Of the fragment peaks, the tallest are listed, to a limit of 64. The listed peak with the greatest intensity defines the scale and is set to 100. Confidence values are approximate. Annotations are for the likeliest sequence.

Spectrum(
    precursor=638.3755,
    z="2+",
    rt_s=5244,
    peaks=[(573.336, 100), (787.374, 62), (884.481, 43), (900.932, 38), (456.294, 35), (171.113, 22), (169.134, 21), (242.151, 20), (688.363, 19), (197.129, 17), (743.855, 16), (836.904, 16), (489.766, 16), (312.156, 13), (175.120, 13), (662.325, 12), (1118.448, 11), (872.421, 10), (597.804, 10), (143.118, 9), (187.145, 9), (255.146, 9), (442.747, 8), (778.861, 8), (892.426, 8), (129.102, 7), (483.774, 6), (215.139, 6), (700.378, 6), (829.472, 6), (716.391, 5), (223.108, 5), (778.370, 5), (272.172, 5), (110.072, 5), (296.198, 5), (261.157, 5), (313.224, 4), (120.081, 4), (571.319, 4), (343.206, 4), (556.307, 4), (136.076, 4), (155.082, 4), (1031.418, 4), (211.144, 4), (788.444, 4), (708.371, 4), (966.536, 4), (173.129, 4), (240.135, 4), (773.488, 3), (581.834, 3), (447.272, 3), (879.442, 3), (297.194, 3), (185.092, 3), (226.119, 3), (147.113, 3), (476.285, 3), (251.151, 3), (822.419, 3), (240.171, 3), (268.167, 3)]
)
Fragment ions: 110.072 [imm(H)], 129.102 [y1-H2O], 147.113 [y1], 211.144 [b2], 261.157 [y2], 447.272 [b4], 483.774 [y8 2+], 581.834 [y10 2+], 716.391 [y6], 829.472 [y7], 966.536 [y8]
Ranked matches:
- LPVHLVEQVNK, 90%
Elemental formula: C58H98N16O16; Precursor mass error: +1.4 ppm; Intensity explained: 7%; Bond coverage: 7 of 10; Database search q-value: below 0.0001; Observed mass: 1274.736 Da; Stretches of unproven order: V6-V9

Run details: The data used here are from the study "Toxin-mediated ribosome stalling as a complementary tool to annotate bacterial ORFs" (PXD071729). organism=Mycobacterium tuberculosis H37Rv. Cultures induced with anhydrotetracycline 36 h, labelled with azidohomoalanine 12 h; newly synthesized proteins captured on alkyne click-chemistry resin, on-column trypsin digestion; label-free LC-MS/MS on Orbitrap Eclipse. Digest: trypsin. Tandem mass spectra were obtained on Orbitrap Eclipse.